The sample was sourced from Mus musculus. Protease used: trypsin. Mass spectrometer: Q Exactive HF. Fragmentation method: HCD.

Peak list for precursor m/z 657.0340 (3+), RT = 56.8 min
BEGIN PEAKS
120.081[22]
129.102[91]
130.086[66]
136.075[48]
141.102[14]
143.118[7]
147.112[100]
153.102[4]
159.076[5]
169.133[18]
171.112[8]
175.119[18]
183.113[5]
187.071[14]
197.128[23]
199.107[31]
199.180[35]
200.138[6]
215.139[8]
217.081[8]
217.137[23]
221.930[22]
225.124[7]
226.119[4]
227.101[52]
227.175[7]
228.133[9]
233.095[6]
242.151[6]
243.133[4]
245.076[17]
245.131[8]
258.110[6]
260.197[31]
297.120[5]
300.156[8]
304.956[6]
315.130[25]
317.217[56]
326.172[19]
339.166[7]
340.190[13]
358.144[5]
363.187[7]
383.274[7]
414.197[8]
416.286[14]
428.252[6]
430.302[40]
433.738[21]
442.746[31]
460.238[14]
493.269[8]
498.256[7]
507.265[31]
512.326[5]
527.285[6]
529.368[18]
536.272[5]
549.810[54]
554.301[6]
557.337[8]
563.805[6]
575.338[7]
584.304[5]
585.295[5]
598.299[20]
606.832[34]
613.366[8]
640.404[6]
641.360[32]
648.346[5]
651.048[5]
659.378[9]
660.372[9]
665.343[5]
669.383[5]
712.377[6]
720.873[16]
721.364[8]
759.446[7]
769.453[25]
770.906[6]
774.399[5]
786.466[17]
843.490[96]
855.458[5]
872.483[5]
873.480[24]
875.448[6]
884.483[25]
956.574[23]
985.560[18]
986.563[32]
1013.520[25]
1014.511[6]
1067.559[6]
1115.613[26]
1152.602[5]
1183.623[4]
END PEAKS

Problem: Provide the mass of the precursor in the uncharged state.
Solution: Subtract 1.00728 from the m/z and multiply the result by 3: 1968.080 Da.

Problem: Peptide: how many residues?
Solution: Number of residues: 17.

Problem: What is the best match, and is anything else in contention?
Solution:
1. LLREEKDELGEQVLGLK	0.99

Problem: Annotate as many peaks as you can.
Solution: 147.112 = y1, 260.197 = y2, 317.217 = y3, 430.302 = y4, 529.368 = y5, 786.466 = y7, 843.490 = y8, 956.574 = y9, 227.175 = b2, 383.274 = b3, 512.326 = b4, 641.360 = b5, 769.453 = b6, 884.483 = b7, 442.746 = b7(2+), 1013.520 = b8, 507.265 = b8(2+), 563.805 = b9(2+), 1183.623 = b10, 720.873 = b12(2+), 855.458 = b15(2+), 129.102 = y1-H2O, 130.086 = y1-NH3, 640.404 = y6-NH3, 433.738 = b7-H2O(2+), 498.256 = b8-H2O(2+), 199.180 = a2, 613.366 = a5, 143.118 = LG-CO internal, 159.076 = GE-CO internal, 171.112 = LG internal, 187.071 = GE internal, 200.138 = QV-CO internal, 215.139 = EL-CO internal, 217.081 = DE-CO internal, 225.124 = EL-H2O internal, 228.133 = QV internal, 243.133 = EL internal, 245.076 = DE internal, 258.110 = EQ internal, 297.120 = GEQ-H2O internal, 300.156 = ELG internal, 315.130 = GEQ internal, 414.197 = GEQV internal

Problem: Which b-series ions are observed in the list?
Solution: b2, b3, b4, b5, b6, b7, b8, b9, b10, b12 and b15.